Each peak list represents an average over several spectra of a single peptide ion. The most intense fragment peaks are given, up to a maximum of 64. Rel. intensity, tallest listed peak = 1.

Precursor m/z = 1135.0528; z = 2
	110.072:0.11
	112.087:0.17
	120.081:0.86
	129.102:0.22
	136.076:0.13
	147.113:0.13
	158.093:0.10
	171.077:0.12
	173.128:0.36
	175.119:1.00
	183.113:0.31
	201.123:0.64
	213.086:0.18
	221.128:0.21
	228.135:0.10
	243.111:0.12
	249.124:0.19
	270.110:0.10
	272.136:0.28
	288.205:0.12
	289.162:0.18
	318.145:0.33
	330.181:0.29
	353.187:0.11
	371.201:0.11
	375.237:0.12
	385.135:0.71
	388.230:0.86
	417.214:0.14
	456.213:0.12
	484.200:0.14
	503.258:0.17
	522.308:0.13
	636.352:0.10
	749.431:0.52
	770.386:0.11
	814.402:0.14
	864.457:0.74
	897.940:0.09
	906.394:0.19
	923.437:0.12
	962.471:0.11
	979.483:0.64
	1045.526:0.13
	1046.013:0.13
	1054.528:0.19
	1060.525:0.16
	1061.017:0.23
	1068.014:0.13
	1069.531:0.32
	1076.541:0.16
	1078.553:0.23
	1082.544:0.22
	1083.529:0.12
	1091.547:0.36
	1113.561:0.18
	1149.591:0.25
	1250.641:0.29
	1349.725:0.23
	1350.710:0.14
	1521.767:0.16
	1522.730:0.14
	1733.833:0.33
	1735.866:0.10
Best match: VTFSTPDGDVTAVN[+0.9840]DLNFSLR, 99%
Modifications: deamidation on N14; Elemental formula: C99H153N25O36; Bond coverage: 14 of 20; Protein match: Oligopeptide transport ATP-binding protein OppD (oppD, P76027); Residues: 27-47; Taxon: Escherichia coli; Stretches of unproven order: V1-T2, F3-T5, P6-D7, G8-V10
Fragment matches:
* 112.087 = immonium R-NH3
* 120.081 = immonium F
* 158.093 = y1-NH3
* 173.128 = a2
* 175.119 = y1
* 183.113 = b2-H2O
* 201.123 = b2
* 213.086 = int PD
* 221.128 = int TF-CO
* 228.135 = int LN
* 249.124 = int TF
* 270.110 = int PDG
* 288.205 = y2
* 330.181 = b3-H2O
* 375.237 = y3
* 385.135 = int PDGD
* 417.214 = b4-H2O
* 484.200 = int PDGDV
* 522.308 = y4
* 636.352 = y5
* 749.431 = y6
* 864.457 = y7
* 979.483 = y8
* 1078.553 = y9
* 1149.591 = y10
* 1250.641 = y11
* 1521.767 = y14
* 1733.833 = y16

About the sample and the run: Sample: Escherichia coli. The data were collected using HCD fragmentation.